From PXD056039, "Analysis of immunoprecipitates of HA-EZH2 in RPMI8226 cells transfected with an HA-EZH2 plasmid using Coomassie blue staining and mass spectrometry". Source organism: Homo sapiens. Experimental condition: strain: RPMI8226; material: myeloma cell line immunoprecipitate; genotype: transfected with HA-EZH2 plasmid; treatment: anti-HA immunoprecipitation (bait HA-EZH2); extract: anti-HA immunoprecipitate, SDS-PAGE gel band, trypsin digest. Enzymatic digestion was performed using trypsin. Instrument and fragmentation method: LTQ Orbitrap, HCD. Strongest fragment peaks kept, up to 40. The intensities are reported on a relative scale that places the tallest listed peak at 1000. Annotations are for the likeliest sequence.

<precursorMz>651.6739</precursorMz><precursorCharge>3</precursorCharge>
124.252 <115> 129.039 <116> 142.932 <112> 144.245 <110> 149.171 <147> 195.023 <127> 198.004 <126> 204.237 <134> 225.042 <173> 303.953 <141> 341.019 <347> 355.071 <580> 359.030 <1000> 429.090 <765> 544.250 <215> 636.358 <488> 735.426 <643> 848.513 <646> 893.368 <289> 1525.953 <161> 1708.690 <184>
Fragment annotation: 544.250 is b5-H2O; 636.358 is y6; 735.426 is y7; 848.513 is y8; 893.368 is b8
Proposed peptide: EM(ox)ATISEDVIIVTSSLTK
Match confidence: 60%
Alternative assignments: none found
Measured neutral mass: 1952.000 Da